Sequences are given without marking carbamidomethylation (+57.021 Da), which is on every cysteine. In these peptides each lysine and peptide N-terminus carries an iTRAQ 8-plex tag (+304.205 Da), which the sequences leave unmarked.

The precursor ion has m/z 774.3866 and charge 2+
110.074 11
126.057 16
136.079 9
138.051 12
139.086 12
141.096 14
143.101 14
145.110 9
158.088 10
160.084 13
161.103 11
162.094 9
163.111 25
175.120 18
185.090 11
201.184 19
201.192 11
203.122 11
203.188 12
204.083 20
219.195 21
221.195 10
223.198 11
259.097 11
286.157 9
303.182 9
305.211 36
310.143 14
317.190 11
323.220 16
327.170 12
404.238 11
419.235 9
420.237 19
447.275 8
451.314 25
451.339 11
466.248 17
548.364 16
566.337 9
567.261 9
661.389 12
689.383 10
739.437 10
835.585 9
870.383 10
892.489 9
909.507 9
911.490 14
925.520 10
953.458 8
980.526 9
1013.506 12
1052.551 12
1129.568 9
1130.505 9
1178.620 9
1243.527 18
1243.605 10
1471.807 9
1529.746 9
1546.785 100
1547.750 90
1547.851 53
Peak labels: {"136.079": "Imm-Y", "175.120": "y1", "286.157": "y2-NH3", "303.182": "y2", "420.237": "b1", "466.248": "y3", "870.383": "b5", "1013.506": "y8"}
Match: DDGYDIVYQR (prob. 0.90)
Molecular formula: C61[13C]7H102N17[15N]O23 | Precursor error: +1.0 ppm | Intensity explained: 10%

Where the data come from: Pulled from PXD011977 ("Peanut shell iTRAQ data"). The sample comes from Arachis hypogaea. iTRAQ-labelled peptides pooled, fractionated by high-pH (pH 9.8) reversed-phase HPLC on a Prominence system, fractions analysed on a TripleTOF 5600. The sample was digested using trypsin. Instrument = TripleTOF 5600.